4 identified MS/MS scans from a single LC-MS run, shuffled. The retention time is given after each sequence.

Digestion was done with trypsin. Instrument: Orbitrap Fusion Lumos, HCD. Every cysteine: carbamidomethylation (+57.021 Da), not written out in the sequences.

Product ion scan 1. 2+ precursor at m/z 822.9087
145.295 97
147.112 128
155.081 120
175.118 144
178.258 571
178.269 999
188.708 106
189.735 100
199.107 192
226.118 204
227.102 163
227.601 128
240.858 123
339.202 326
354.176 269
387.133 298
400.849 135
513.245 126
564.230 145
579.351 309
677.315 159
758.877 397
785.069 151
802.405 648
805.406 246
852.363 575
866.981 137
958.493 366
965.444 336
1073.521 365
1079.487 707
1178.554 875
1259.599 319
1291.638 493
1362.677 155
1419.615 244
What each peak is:
175.12: y_1 +R
852.36: y_7
965.44: y_8 +I
1079.49: y_9 +N
1178.55: y_10 +V
1291.64: y_11 +I
1362.68: y_12 +A
758.88: y_14²⁺ +PG
226.12: b_3 +GAP
354.18: b_5 +GA
339.20: int PGAI
Peptide matches:
  GAPGAIVNISSQCSQR (confident)
Recorded at 40.1 min

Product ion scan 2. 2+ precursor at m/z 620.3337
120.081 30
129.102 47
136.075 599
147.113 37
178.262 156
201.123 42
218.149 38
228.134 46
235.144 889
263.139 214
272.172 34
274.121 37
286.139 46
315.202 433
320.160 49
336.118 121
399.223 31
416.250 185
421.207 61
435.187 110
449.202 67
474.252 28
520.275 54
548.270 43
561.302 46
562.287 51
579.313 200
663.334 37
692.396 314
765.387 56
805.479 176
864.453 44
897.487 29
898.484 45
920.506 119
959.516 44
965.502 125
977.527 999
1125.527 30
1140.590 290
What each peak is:
147.11: y_1 +K
218.15: y_2 +A
315.20: y_3 +P
416.25: y_4 +T
579.31: y_5 +Y
692.40: y_6 +I
805.48: y_7 +I
920.51: y_8 +D
977.53: y_9 +G
1140.59: y_10 +Y
263.14: b_2 +VY
320.16: b_3 +G
435.19: b_4 +D
548.27: b_5 +I
129.10: y_1-H2O
201.12: y_2-NH3
399.22: y_4-NH3
561.30: y_5-H2O
562.29: y_5-NH3
959.52: y_9-H2O
235.14: a_2
520.28: a_5
286.14: int GDI
336.12: int YGD
449.20: int YGDI
136.08: imm Y
Peptide matches:
  VYGDIIYTPAK (confident)
Recorded at 48.0 min

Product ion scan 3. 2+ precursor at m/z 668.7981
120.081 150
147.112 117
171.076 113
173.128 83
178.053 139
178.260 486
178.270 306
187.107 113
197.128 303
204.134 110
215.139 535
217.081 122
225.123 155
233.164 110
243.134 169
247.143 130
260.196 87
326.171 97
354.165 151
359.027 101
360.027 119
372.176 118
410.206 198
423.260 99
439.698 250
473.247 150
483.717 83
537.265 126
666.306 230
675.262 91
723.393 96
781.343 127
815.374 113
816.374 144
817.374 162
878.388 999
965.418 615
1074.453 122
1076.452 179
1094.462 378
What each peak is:
147.11: y_1 +K
204.13: y_2 +G
537.27: y_5 +GFE
666.31: y_6 +E
878.39: y_8 +PD
439.70: y_8²⁺
965.42: y_9 +S
1094.46: y_10 +E
243.13: b_2 +EL
372.18: b_3 +E
187.11: y_2-NH3
1076.45: y_10-H2O
225.12: b_2-H2O
354.17: b_3-H2O
215.14: a_2
217.08: int ES
675.26: int PDEGFE
120.08: imm F
Peptide matches:
  ELESPDEGFEGK (confident)
Recorded at 38.0 min

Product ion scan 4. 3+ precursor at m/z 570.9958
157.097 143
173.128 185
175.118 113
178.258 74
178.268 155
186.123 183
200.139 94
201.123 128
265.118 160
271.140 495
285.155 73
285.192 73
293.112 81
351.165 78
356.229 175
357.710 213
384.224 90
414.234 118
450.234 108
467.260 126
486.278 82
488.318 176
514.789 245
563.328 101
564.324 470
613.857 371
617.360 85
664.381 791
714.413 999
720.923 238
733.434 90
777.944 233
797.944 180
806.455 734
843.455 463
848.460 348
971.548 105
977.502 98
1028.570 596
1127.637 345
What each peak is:
175.12: y_1 +R
488.32: y_4 +SIL
617.36: y_5 +E
714.41: y_6 +P
357.71: y_6²⁺
843.46: y_7 +E
971.55: y_8 +K
486.28: y_8²⁺
1028.57: y_9 +G
514.79: y_9²⁺
1127.64: y_10 +V
564.32: y_10²⁺
613.86: y_11²⁺ +V
664.38: y_12²⁺ +T
720.92: y_13²⁺ +L
777.94: y_14²⁺ +N
806.46: y_15²⁺ +G
157.10: b_2 +VG
271.14: b_3 +N
384.22: b_4 +L
797.94: y_15-NH3²⁺
467.26: b_5-H2O
356.23: a_4
173.13: int TV-CO
186.12: int GK
201.12: int TV
285.16: int GNL
285.19: int VGK
414.23: int VGKE
Peptide matches:
  VGNLTVVGKEPESILR (confident)
Recorded at 48.7 min